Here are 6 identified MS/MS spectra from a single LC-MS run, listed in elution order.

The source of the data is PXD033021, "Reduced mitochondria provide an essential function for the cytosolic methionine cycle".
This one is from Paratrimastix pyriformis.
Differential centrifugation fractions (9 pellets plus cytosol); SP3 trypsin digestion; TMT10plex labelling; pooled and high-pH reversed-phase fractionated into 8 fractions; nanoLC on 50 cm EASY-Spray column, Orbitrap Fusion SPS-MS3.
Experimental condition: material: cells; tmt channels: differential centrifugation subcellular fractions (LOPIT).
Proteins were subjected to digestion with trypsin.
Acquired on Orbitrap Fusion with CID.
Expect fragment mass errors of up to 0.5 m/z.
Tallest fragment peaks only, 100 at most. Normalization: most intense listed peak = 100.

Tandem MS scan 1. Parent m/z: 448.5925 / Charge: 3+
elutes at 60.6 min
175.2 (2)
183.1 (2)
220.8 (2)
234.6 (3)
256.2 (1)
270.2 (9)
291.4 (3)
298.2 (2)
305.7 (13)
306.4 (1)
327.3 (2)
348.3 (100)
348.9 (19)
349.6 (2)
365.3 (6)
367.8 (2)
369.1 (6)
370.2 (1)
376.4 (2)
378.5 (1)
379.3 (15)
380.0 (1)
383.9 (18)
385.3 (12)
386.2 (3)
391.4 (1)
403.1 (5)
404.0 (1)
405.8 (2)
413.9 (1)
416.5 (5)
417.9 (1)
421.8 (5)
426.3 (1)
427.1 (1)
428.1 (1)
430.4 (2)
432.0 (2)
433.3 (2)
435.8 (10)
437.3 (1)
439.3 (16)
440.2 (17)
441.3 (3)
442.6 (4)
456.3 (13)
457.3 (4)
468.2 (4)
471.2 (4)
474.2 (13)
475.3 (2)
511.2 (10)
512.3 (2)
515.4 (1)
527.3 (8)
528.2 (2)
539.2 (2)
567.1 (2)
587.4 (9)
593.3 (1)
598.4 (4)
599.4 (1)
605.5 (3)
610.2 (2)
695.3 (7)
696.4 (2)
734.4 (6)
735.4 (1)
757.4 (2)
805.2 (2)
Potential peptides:
#1 [+229.1629]-THAAFLAVER [0.99]
Mods: a TMT 6/10/11-plex tag on the N-terminus
Share of listed intensity explained: 36%
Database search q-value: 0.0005
Taxon: Paratrimastix pyriformis
Peaks accounted for: 440.2 (a2); 379.3 (b5²⁺); 474.2 (y4); 305.7 (b4²⁺); 456.3 (y4-H2O); 385.3 (y3-H2O); 511.2 (a3); 435.8 (b6²⁺); 587.4 (y5); 270.2 (b3²⁺); 734.4 (y6); 468.2 (b2); 457.3 (y4-H2O 13C); 471.2 (b7²⁺); 234.6 (b2²⁺); 610.2 (b4); 475.3 (y4 13C); 735.4 (y6 13C)

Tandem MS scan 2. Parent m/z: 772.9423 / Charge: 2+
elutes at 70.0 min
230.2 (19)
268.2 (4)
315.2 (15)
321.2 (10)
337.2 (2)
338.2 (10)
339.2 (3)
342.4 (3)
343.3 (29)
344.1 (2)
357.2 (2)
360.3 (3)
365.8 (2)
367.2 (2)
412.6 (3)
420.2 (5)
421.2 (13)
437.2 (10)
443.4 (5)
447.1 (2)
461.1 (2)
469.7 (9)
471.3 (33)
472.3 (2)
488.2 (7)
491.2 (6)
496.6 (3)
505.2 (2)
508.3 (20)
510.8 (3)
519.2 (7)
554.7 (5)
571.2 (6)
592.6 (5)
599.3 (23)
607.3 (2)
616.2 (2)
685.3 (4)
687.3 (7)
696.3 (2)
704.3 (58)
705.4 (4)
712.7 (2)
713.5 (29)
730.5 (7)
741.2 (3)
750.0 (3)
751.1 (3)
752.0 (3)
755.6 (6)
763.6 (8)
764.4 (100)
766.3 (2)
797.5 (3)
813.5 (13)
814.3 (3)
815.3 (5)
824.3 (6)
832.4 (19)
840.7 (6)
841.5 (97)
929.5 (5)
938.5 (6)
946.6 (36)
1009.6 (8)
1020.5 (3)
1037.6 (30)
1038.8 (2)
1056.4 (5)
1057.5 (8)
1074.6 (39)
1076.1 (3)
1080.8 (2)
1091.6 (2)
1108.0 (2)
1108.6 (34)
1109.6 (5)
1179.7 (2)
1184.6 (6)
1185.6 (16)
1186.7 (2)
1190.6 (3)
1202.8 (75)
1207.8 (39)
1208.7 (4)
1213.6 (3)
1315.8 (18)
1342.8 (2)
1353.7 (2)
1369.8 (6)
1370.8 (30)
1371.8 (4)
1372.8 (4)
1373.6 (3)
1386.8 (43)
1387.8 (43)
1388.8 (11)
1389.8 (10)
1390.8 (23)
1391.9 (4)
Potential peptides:
#1 [+229.1629]-LQQNQPVAVYR [0.99]
Mods: a TMT 6/10/11-plex tag on the N-terminus
Share of listed intensity explained: 69%
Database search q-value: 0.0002
Taxon: Paratrimastix pyriformis
Peaks accounted for: 764.4 (precursor-H2O²⁺); 841.5 (b5); 1202.8 (y10); 704.3 (y6); 1074.6 (y9); 1207.8 (b9); 946.6 (y8); 1108.6 (b8); 471.3 (b2); 1037.6 (b7); 1370.8 (b10); 713.5 (b4); 343.3 (b1); 599.3 (b3); 508.3 (y4); 832.4 (y7); 1185.6 (y10-NH3); 315.2 (a1); 813.5 (a5); 338.2 (y2); 321.2 (y2-NH3); 437.2 (y3); 1009.6 (a7); 1184.6 (y10-H2O); 491.2 (y4-NH3); 938.5 (b6); 420.2 (y3-NH3); 929.5 (y8-NH3); 443.4 (a2); 1109.6 (b8 13C); 705.4 (y6 13C); 1371.8 (b10 13C); 1208.7 (b9 13C); 1190.6 (b9-NH3); 1020.5 (b7-NH3); 607.3 (y5); 1186.7 (y10-NH3 13C); 696.3 (b4-NH3); 1091.6 (b8-NH3); 1038.8 (b7 13C); 472.3 (b2 13C); 1353.7 (b10-NH3)

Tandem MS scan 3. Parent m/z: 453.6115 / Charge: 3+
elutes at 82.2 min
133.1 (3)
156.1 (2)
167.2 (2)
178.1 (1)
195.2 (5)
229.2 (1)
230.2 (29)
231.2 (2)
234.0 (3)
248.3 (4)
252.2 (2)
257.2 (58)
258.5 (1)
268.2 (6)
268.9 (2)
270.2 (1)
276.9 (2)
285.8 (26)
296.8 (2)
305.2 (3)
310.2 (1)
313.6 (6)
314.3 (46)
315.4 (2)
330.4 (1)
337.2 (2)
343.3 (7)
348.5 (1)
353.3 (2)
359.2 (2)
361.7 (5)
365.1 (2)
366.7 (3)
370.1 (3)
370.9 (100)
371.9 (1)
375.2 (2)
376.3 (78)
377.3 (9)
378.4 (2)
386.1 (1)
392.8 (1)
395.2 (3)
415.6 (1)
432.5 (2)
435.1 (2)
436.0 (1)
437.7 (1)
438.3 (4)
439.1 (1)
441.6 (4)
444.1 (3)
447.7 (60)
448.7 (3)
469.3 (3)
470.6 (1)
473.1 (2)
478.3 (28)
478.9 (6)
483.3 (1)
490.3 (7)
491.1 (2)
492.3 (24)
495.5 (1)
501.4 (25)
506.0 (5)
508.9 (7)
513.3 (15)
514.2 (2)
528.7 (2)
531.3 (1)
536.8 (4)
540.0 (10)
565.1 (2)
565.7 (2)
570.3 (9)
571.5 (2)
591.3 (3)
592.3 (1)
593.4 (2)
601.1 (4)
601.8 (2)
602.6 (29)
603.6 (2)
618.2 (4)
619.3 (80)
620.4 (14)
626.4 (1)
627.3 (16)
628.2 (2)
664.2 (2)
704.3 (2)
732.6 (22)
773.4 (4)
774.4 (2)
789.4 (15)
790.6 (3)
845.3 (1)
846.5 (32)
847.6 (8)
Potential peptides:
#1 [+229.1629]-IFELGGHK[+229.1629] [0.99]
Mods: a TMT 6/10/11-plex tag on the N-terminus and a TMT 6/10/11-plex tag on K8
Share of listed intensity explained: 67%
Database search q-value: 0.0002
Taxon: Paratrimastix pyriformis
Peaks accounted for: 370.9 (y5²⁺); 619.3 (b3); 376.3 (y1); 447.7 (precursor-H2O³⁺); 257.2 (y2²⁺); 314.3 (y4²⁺); 846.5 (b6); 285.8 (y3²⁺); 492.3 (b7²⁺); 627.3 (y4); 789.4 (b5); 513.3 (y2); 620.4 (b3 13C); 377.3 (y1 13C); 570.3 (y3); 847.6 (b6 13C); 508.9 (y7²⁺); 343.3 (b1); 490.3 (b2); 366.7 (b4²⁺); 790.6 (b5 13C); 395.2 (b5²⁺); 628.2 (y4 13C); 514.2 (y2 13C); 571.5 (y3 13C); 491.1 (b2 13C)

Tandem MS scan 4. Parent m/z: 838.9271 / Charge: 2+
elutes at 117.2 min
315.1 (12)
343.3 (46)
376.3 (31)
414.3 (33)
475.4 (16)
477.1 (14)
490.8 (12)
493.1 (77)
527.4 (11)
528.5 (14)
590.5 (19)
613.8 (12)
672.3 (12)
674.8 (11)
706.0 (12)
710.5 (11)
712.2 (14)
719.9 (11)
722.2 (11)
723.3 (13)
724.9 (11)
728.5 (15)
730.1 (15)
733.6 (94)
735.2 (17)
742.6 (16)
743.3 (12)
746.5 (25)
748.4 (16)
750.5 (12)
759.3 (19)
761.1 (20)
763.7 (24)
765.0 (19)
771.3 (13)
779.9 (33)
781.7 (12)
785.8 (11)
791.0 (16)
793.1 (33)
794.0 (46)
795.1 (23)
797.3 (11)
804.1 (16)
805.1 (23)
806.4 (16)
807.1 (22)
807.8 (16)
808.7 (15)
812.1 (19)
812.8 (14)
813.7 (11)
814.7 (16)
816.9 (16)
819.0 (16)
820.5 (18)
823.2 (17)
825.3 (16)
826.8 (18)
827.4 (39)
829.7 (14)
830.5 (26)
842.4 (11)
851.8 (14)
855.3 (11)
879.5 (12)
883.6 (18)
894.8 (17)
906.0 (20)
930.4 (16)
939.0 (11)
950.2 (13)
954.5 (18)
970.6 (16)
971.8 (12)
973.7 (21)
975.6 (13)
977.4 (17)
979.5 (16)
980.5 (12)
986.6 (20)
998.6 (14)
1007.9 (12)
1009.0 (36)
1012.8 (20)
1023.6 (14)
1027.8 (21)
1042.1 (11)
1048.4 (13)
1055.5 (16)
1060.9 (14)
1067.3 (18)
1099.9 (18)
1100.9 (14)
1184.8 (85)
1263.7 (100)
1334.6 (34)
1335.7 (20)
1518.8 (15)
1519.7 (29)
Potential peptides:
#1 [+229.1629]-LAPVLC[+57.0215]WDGTC[+57.0215]R [0.99]
Mods: a TMT 6/10/11-plex tag on the N-terminus, carbamidomethylation on C6 and carbamidomethylation on C11
Share of listed intensity explained: 22%
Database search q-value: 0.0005
Taxon: Paratrimastix pyriformis
Peaks accounted for: 1263.7 (y10); 1184.8 (b8); 493.1 (y4); 343.3 (b1); 1334.6 (y11); 414.3 (b2); 1335.7 (y11 13C); 883.6 (b6); 954.5 (y7); 1067.3 (y8)

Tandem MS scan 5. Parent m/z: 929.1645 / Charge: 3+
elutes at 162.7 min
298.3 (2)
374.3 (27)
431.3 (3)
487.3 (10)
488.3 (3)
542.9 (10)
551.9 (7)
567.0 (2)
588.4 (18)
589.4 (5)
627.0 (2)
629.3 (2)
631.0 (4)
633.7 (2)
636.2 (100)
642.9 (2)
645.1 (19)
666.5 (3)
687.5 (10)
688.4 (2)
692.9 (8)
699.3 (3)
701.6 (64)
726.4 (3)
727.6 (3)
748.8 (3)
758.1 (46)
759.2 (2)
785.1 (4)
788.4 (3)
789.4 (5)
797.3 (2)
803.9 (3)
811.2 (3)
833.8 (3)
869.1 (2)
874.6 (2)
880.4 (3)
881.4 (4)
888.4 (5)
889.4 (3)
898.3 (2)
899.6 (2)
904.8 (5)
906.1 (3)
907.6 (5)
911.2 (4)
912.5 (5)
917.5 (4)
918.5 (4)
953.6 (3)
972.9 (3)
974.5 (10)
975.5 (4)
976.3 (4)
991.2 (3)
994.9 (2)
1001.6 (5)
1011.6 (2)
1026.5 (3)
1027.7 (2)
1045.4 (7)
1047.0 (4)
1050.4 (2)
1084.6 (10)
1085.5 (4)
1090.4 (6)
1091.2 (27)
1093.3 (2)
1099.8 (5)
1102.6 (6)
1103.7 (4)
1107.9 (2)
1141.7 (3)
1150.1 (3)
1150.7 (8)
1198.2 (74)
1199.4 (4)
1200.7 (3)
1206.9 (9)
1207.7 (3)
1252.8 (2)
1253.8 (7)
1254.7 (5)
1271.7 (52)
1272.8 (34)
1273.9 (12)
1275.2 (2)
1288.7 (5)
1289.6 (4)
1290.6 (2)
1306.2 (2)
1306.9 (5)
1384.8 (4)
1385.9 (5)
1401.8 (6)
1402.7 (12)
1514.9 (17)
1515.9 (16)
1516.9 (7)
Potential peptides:
#1 [+229.1629]-SNPTC[+57.0215]VLTWLLPEAGETVTIQAR [0.99]
Mods: a TMT 6/10/11-plex tag on the N-terminus and carbamidomethylation on C5
Share of listed intensity explained: 60%
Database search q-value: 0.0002
Taxon: Paratrimastix pyriformis
Peaks accounted for: 636.2 (y12²⁺); 701.6 (b10²⁺); 1271.7 (y12); 758.1 (b11²⁺); 1272.8 (y12 13C); 374.3 (y3); 645.1 (b9²⁺); 588.4 (y5); 1514.9 (b11); 1515.9 (b11 13C); 1084.6 (b8-H2O); 974.5 (y9); 687.5 (y6); 487.3 (y4); 1206.9 (b20²⁺); 692.9 (y13²⁺); 1102.6 (b8); 1401.8 (b10); 888.4 (b6); 789.4 (b5); 1001.6 (b7); 1288.7 (b9); 589.4 (y5 13C); 1103.7 (b8 13C); 975.5 (y9 13C); 1289.6 (b9 13C); 1384.8 (y13); 1085.5 (b8-H2O 13C); 917.5 (y8); 431.3 (b2); 488.3 (y4 13C); 889.4 (b6 13C); 629.3 (b4); 688.4 (y6 13C)

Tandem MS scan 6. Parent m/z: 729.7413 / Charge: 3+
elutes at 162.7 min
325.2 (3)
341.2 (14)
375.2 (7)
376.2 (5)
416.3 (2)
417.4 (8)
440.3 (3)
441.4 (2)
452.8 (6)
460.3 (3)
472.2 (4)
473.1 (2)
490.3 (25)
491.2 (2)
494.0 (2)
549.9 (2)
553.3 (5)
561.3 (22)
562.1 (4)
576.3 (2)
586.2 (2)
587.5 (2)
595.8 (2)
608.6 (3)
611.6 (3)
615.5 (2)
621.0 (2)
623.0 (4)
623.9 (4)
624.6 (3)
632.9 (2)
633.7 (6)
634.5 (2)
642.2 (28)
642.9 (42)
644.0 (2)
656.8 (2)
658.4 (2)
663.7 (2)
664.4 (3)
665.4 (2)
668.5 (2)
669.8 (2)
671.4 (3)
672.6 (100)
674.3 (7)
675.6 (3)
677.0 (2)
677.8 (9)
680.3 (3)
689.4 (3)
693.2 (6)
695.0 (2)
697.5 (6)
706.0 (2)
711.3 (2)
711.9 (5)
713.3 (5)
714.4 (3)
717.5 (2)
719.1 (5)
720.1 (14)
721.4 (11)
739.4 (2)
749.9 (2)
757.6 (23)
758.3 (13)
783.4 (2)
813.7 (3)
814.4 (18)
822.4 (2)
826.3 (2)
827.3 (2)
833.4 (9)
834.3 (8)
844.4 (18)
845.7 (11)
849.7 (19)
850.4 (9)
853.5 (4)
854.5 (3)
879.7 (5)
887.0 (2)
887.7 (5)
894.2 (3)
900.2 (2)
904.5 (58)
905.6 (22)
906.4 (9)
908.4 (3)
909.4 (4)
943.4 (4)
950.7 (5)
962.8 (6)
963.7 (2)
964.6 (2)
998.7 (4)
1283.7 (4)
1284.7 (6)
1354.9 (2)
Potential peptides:
#1 [+229.1629]-VMPYLAPDQVLGLADSLR [0.99]
Mods: a TMT 6/10/11-plex tag on the N-terminus
Share of listed intensity explained: 54%
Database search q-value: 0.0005
Taxon: Paratrimastix pyriformis
Peaks accounted for: 672.6 (b10²⁺); 904.5 (b6); 642.2 (y12²⁺); 490.3 (y4); 757.6 (b12²⁺); 561.3 (y5); 905.6 (b6 13C); 849.7 (b14²⁺); 844.4 (y8); 814.4 (b13²⁺); 720.1 (b11-H2O²⁺ or b4); 833.4 (b5); 677.8 (y13²⁺); 375.2 (y3); 674.3 (y6); 713.3 (y7-H2O); 943.4 (y9); 562.1 (y5 13C); 1283.7 (y12); 460.3 (b2); 491.2 (y4 13C)